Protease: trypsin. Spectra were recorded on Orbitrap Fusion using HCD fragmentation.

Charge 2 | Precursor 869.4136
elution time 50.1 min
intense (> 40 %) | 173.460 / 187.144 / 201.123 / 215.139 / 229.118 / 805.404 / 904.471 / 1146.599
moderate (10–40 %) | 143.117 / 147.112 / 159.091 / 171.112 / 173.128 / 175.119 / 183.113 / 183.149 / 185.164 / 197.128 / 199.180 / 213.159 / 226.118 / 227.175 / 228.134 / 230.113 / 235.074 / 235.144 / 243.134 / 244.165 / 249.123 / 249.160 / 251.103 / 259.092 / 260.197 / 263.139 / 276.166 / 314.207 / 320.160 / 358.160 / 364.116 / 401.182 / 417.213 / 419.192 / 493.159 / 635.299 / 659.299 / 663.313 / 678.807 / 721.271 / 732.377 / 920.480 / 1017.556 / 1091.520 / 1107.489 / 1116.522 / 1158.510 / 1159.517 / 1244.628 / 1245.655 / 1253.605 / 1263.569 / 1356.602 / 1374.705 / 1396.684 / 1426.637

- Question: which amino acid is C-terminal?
  It is arginine (R).

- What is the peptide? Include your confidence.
  M(+15.99)SEEVELVGLTEETR
Confidence in the match: 0.99

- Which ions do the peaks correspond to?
  y1 +R at 175.12, y2 +T at 276.17, y5 +TEE at 635.30, y7 +GL at 805.40, y8 +V at 904.47, y9 +L at 1017.56, y10 +E at 1146.60, y11 +V at 1245.66, y12 +E at 1374.71, b2 +M(+15.99)S at 235.07, b3 +E at 364.12, b4 +E at 493.16, b6 +VE at 721.27, int(EEV) at 358.16

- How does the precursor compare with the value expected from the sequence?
  That is an error of -0.7 ppm, since the calculated m/z is 869.4142.